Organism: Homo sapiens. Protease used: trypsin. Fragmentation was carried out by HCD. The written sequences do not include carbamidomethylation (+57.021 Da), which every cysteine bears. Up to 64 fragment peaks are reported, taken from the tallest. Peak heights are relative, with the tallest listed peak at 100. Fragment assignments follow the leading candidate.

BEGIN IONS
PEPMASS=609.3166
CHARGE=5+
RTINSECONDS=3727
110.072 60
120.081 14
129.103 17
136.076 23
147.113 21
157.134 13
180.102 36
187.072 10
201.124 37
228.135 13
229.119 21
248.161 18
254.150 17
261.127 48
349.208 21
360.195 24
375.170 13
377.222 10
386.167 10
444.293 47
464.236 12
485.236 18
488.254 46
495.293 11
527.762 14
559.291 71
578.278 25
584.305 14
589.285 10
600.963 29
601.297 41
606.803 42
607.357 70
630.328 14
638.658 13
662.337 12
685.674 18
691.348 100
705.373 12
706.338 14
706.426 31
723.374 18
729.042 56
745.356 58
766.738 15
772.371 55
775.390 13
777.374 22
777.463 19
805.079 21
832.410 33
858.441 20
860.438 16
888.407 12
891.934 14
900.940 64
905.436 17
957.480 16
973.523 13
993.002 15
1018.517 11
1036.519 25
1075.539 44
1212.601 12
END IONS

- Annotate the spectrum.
  147.113 → y1
248.161 → y2
349.208 → y3
464.236 → y4
578.278 → y5
706.338 → y6
777.374 → y7
905.436 → y8
1018.517 → y9
1075.539 → y10
1212.601 → y11
606.803 → y11++
775.390 → y14++
832.410 → y15++
900.940 → y16++
600.963 → y16+++
957.480 → y17++
638.658 → y17+++
993.002 → y18++
662.337 → y18+++
1036.519 → y19++
691.348 → y19+++
729.042 → y20+++
766.738 → y21+++
805.079 → y22+++
261.127 → b2
360.195 → b3
488.254 → b4
559.291 → b5
630.328 → b6
745.356 → b7
858.441 → b8
860.438 → b24+++
129.103 → y1-H2O
888.407 → y8-NH3
891.934 → y16-H2O++
495.293 → b5-CH4SO
187.072 → int(AD)
201.124 → int(LS)
228.135 → int(VQ)
229.119 → int(DL)
375.170 → int(M[+15.9949]VQ)
386.167 → int(QAAD)
110.072 → immonium H
601.297 → y16+++ isotope

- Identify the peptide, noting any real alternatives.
  LM[+15.9949]VQAADLLSAIHNSLHHGIQAQNDTTK, confident

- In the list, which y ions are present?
  y1, y2, y3, y4, y5, y6, y7, y8, y9, y10, y11, y14, y15, y16, y17, y18, y19, y20, y21 and y22.

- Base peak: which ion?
  The ion at m/z 691.348 is y19+++, corresponding to the last 19 residues (SAIHNSLHHGIQAQNDTTK), charge 3+.

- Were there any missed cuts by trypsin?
  The peptide contains none.